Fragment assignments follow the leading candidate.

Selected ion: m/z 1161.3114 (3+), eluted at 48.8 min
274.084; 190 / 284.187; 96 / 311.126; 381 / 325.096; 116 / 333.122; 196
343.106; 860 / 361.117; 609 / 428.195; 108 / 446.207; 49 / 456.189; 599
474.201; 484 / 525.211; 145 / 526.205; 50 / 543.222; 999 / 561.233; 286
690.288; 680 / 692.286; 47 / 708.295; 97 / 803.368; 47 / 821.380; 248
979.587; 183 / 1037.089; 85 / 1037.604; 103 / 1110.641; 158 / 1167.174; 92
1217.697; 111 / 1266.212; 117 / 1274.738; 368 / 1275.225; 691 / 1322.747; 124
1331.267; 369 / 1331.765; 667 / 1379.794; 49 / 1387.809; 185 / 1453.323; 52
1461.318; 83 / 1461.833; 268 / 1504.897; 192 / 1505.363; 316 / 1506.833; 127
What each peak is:
b(2): 274.084
a(3): 333.122
b(3)-H2O: 343.106
b(3): 361.117
a(4): 446.207
b(4)-H2O: 456.189
b(4): 474.201
b(5)-H2O: 543.222
b(5): 561.233
b(6)-H2O: 690.288
b(6): 708.295
b(7)-H2O: 803.368
b(7): 821.380
y(16)++: 979.587
y(17)++: 1037.089
y(18)++: 1110.641
y(19)++: 1167.174
y(20)++: 1217.697
y(21)-NH3++: 1266.212
y(21)++: 1274.738
y(22)-NH3++: 1322.747
y(22)++: 1331.267
y(22)++ M+1: 1331.765
y(23)++: 1387.809
y(24)++: 1461.318
Leading candidate: (+27.99)-MNSLSFLINTLFDLYIMVVILRIWLQAAR
Posterior probability: 40%
Neutral mass: 3480.912 Da

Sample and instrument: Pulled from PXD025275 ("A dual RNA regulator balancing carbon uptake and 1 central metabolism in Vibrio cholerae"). Source organism: Vibrio cholerae O1 biovar El Tor str. N16961. Co-immunoprecipitation proteomics to identify proteins binding the small protein VcdP in Vibrio cholerae. Wild-type cells carrying an empty vector control or a SPA-tagged VcdP over-expression plasmid were pulled down with anti-FLAG antibody, in three replicates each. Enzyme: trypsin. For these measurements the instrument was Q Exactive Plus and fragmentation was done by HCD.